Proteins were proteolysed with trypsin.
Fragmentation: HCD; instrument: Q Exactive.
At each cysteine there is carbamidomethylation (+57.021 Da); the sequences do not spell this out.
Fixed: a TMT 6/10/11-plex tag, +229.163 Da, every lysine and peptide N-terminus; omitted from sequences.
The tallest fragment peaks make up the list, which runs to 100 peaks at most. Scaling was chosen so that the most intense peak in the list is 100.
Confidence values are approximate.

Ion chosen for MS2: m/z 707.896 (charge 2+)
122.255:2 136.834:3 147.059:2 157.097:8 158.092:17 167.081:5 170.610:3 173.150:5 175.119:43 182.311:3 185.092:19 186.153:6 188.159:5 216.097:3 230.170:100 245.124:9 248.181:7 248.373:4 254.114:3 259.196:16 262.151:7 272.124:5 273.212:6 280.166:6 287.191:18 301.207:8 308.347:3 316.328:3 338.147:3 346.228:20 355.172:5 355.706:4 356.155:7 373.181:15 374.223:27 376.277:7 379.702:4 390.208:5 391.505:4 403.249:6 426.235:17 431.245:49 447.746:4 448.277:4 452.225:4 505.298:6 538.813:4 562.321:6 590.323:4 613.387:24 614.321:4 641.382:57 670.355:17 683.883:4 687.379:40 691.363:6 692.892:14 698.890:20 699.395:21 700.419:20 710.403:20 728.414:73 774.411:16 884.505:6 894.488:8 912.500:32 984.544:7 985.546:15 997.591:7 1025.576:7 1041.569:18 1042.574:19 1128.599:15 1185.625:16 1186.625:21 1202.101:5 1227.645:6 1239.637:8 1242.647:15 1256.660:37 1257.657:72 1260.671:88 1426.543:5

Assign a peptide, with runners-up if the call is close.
{"GSGPLSPSIQSR": "very strong"}

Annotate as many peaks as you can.
157.10	int. SP-CO
158.09	y1-NH3
167.08	int. SP-H2O
175.12	y1
185.09	int. SP
216.10	int. QS
230.17	whole tag
245.12	y2-NH3
254.11	int. SPS-H2O
259.20	a1
262.15	y2
272.12	int. SPS
287.19	b1
346.23	a2
373.18	y3-NH3
374.22	b2
390.21	y3
403.25	a3
426.24	int. PSIQ
431.25	b3
590.32	y5
613.39	a5
641.38	b5
670.36	y6-NH3
687.38	y6
698.89	p-H2O(2+)
699.40	p-H2O(2+) M+1
700.42	a6
710.40	b6-H2O
728.41	b6
774.41	y7
884.51	a8
894.49	b8-H2O
912.50	b8
984.54	y9
997.59	a9
1025.58	b9
1041.57	y10
1042.57	y10 M+1
1128.60	y11

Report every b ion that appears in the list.
b1, b2, b3, b5, b6, b8 and b9.

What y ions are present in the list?
y1, y2, y3, y5, y6, y7, y9, y10 and y11.